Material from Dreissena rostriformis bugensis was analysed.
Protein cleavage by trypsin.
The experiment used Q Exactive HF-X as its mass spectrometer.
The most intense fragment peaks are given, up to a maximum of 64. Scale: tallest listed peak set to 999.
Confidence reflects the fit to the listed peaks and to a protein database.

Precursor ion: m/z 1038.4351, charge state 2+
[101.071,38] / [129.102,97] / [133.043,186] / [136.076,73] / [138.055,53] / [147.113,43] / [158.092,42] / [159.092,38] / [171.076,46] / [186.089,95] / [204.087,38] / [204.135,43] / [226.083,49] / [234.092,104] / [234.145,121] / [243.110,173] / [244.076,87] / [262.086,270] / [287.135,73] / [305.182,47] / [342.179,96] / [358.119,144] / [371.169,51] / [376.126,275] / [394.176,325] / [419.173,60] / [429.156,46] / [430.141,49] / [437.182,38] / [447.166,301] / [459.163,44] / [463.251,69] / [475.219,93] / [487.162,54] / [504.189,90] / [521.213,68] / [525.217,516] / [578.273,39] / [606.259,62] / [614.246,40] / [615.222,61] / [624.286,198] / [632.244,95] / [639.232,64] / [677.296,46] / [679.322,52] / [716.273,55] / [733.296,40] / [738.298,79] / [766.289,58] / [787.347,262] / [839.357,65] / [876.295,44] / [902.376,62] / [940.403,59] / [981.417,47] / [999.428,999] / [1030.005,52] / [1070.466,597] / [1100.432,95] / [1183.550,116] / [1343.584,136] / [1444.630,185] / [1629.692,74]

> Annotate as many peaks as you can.
m/z 147.113: y1
m/z 234.145: y2
m/z 394.176: y3
m/z 525.217: y4
m/z 624.286: y5
m/z 787.347: y6
m/z 902.376: y7
m/z 999.428: y8
m/z 1070.466: y9
m/z 1183.550: y10
m/z 1343.584: y11
m/z 1444.630: y12
m/z 262.086: b2
m/z 376.126: b3
m/z 447.166: b4
m/z 504.189: b5
m/z 632.244: b6
m/z 733.296: b7
m/z 129.102: y1-H2O
m/z 981.417: y8-H2O
m/z 244.076: b2-H2O
m/z 358.119: b3-H2O
m/z 429.156: b4-H2O
m/z 430.141: b4-NH3
m/z 487.162: b5-NH3
m/z 615.222: b6-NH3
m/z 716.273: b7-NH3
m/z 876.295: b8-NH3
m/z 133.043: a1
m/z 234.092: a2
m/z 419.173: a4
m/z 158.092: internal NA-CO
m/z 186.089: internal NA
m/z 243.110: internal NAG
m/z 287.135: internal TNA
m/z 371.169: internal NAGQ
m/z 475.219: internal PDYV
m/z 606.259: internal PDYVM
m/z 766.289: internal PDYVMC[Carbamidomethyl]
m/z 101.071: Q immonium
m/z 136.076: Y immonium

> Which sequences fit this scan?
C[Carbamidomethyl]TNAGQTC[Carbamidomethyl]IAPDYVMC[Carbamidomethyl]SK
Reliability: 99%
Could also be: none found

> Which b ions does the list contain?
b2, b3, b4, b5, b6 and b7.

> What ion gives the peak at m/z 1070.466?
The peak at m/z 1070.466 is assigned to y9, which represents the last 9 residues (APDYVMCSK), charge 1+.